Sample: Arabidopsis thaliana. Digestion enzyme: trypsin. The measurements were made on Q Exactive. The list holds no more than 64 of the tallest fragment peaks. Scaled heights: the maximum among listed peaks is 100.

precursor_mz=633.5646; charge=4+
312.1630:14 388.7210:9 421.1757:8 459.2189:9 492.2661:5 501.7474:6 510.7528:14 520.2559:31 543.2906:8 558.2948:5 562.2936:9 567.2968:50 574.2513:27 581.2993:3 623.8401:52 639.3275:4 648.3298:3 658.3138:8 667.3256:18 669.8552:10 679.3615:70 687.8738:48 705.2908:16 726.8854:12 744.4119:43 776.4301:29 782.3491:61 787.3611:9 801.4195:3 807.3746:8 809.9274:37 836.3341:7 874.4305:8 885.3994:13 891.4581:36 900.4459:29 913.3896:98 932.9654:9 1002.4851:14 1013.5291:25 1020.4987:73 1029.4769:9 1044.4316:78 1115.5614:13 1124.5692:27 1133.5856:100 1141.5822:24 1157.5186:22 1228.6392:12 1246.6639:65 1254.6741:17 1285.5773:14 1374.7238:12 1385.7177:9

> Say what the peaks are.
y7^2+ 388.72, y9-18^2+ 501.75, y9^2+ 510.75, b5 520.26, y10-18^2+ 558.29, y10^2+ 567.30, int. PDVFN[Deamidated] 574.25, y11^2+ 623.84, a6 639.33, b6 667.33, y12-17^2+ 679.36, y12^2+ 687.87, int. PDVFN[Deamidated]M 705.29, y13^2+ 744.41, y7 776.43, b7 782.35, y14-17^2+ 801.42, y14^2+ 809.93, y8-17 874.43, a8 885.40, y8 891.46, b8 913.39, y16^2+ 932.97, y9-18 1002.49, y9 1020.50, b9 1044.43, y10-18 1115.56, y10 1133.59, b10 1157.52, y11 1246.66, b11 1285.58, y12 1374.72

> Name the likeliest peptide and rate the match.
AHPDVFN[Deamidated]MMLQILEDGRLTDSK
Assignment confidence: 0.99
Close rivals: none